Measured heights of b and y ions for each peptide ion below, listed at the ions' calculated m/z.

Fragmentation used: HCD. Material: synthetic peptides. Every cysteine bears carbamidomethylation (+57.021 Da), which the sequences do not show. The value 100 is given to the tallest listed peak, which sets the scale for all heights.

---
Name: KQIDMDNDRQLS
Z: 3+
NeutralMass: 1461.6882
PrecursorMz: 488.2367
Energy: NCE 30
peak_mz: [106.0499,219.1339,243.1396,257.1608,347.1925,366.1733,370.2449,480.7082,485.2718,503.2936,558.7587,616.3123,618.3206,622.7880,679.3301,731.3392,732.3635,845.3822,847.3904,960.4091,1116.5103]
abundance: [40,5,2,3,1,2,10,2,31,7,20,12,12,100,33,10,14,1,5,2,3]
label: ["y1","y2","b4++","b2","y3","b6++","b3","b8++","b4","y4","b9++","b5","y5","b10++","b11++","b6","y6","b7","y7","b8","b9"]

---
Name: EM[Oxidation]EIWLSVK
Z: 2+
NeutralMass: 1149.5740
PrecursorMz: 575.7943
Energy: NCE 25
peak_mz: [147.1128,246.1812,277.0853,316.6920,333.2133,373.2340,406.1279,437.7553,446.2973,511.2730,519.2119,632.3766,705.2913,745.4607,818.3753,874.5033,905.4073,1004.4758,1021.5387]
abundance: [11,7,10,1,40,1,4,1,34,6,3,100,2,21,1,41,1,1,1]
label: ["y1","y2","b2","y5++","y3","y6++","b3","y7++","y4","y8++","b4","y5","b5","y6","b6","y7","b7","b8","y8"]

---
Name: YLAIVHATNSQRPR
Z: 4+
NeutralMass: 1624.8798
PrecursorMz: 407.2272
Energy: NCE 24
peak_mz: [175.1190,272.1717,277.1547,348.1918,356.1882,379.2068,389.2110,426.9057,429.7307,450.5847,465.2492,488.2794,533.7787,583.3129,639.8549,675.3735,929.4911]
abundance: [1,1,8,1,21,1,24,14,5,100,24,33,46,37,10,4,1]
label: ["y1","y2","b2","b3","y9+++","y6++","y10+++","y11+++","y7++","y12+++","y8++","y13+++","y9++","y10++","y11++","y12++","y8"]